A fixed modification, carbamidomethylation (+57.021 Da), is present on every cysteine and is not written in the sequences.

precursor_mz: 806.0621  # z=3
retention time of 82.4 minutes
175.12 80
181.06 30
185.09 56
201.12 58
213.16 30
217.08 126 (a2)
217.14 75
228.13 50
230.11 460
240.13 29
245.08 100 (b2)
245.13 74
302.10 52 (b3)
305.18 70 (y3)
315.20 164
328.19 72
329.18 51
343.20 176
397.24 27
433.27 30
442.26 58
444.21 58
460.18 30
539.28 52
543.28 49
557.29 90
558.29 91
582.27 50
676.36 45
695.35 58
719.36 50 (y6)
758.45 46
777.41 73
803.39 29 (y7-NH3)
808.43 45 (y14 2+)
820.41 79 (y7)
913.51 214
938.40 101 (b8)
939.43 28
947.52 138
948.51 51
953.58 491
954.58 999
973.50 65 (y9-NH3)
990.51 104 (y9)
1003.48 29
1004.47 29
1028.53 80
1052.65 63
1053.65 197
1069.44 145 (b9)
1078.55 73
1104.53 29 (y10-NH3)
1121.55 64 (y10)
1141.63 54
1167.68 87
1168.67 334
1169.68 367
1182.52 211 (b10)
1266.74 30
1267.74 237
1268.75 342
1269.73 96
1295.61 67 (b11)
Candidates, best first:
1. DEGWLAEHMLIMGLTNEK(carb)TGK (confidence 60%)
2. anything else (confidence 40%)

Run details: The sample under study is from Dreissena polymorpha. The proteins had been digested by trypsin. The instrument used was Q Exactive HF.